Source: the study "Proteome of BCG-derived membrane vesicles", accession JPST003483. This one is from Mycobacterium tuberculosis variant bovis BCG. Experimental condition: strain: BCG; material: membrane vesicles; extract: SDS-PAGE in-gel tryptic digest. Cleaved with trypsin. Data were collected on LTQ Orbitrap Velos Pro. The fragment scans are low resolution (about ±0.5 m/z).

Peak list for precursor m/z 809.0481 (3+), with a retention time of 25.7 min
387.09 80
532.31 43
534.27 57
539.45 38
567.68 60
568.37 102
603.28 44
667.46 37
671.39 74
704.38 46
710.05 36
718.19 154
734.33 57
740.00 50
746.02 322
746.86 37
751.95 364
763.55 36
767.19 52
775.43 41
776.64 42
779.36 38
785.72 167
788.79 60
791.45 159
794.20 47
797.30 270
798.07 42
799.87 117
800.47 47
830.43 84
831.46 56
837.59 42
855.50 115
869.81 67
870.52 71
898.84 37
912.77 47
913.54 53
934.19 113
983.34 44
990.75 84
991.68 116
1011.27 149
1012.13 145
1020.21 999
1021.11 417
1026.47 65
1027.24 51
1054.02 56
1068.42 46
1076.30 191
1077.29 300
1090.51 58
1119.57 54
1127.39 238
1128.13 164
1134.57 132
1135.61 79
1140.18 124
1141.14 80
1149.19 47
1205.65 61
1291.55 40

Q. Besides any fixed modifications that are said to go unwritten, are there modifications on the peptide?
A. Yep: carbamidomethylation on C15 and carbamidomethylation on H18.

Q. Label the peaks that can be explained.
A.
ion	m/z
y4	568.37
y5	667.46
y6	830.43
y9	1134.57
y10	1205.65
y10^2+	603.28
y15^2+	934.19
y16^2+	991.68
y17^2+	1020.21
y19^2+	1127.39
y19^3+	751.95
y20^3+	785.72
b4	387.09
b12	1291.55
b18^2+	1026.47
b20^2+	1140.18
b14^2+ or y18^3+	718.19
b19^2+ or y18^2+	1076.30
y6 isotope	831.46
y9 isotope	1135.61

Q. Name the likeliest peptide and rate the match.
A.
1. ATTIGDEDRNFAGSC(cam)YVH(cam)VQK	90%